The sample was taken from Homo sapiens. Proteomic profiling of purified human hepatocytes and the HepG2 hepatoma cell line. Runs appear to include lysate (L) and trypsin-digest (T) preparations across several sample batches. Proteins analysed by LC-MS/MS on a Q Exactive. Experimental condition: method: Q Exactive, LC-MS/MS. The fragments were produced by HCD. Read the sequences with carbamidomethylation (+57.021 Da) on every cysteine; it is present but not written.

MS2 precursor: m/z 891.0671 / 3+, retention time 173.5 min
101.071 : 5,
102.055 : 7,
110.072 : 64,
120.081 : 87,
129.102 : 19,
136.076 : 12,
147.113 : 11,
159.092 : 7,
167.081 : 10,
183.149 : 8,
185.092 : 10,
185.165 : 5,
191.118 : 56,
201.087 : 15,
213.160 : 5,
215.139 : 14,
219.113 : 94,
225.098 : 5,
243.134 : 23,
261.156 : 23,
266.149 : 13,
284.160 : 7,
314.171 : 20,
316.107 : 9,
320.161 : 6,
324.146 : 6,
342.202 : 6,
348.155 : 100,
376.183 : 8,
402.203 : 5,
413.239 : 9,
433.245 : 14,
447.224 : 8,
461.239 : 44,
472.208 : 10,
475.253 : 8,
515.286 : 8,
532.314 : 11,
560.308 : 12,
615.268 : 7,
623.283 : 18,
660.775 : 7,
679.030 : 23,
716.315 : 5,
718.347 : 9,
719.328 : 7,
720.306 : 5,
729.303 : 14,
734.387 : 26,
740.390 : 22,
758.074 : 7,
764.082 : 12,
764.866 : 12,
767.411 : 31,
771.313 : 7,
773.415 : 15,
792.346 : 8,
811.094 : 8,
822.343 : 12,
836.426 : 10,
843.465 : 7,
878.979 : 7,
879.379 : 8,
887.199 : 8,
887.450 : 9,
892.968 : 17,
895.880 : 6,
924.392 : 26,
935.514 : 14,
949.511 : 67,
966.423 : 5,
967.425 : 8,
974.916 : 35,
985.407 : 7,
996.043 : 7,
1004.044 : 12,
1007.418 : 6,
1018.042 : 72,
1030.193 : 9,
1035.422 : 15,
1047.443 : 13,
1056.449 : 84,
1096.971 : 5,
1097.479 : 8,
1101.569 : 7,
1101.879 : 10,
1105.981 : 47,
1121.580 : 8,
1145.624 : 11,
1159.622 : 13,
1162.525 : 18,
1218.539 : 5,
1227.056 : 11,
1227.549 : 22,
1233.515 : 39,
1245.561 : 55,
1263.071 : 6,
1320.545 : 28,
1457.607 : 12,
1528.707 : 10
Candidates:
  FAELVYTGFWHSPECEFVRHC (99%)
Bond coverage: 15 of 20
Organism: Homo sapiens
Observed mass: 2670.179 Da
Marked peaks: {"102.055": "imm(E)", "110.072": "imm(H)", "120.081": "imm(F)", "136.076": "imm(Y)", "159.092": "imm(W)", "167.081": "internal SP-H2O", "185.092": "internal SP", "185.165": "internal LV-CO", "191.118": "a2", "201.087": "internal AE", "213.160": "internal LV", "215.139": "internal EL-CO", "219.113": "b2", "225.098": "internal HS", "243.134": "internal EL", "314.171": "internal AEL", "316.107": "y2", "320.161": "a3", "324.146": "internal WH", "342.202": "internal ELV", "348.155": "b3", "413.239": "internal AELV", "433.245": "a4", "461.239": "b4", "472.208": "y3", "532.314": "a5", "560.308": "b5", "660.775": "y10²⁺", "718.347": "y5", "720.306": "y11-H2O²⁺", "729.303": "y11²⁺", "822.343": "y12²⁺", "895.880": "y13²⁺", "924.392": "y14²⁺", "974.916": "y15²⁺", "1007.418": "y7", "1047.443": "y16-H2O²⁺", "1056.449": "y16²⁺", "1096.971": "y17-H2O²⁺", "1097.479": "y17-H2O²⁺ M+1", "1105.981": "y17²⁺", "1162.525": "y18²⁺", "1218.539": "y19-NH3²⁺", "1233.515": "y9", "1320.545": "y10", "1457.607": "y11"}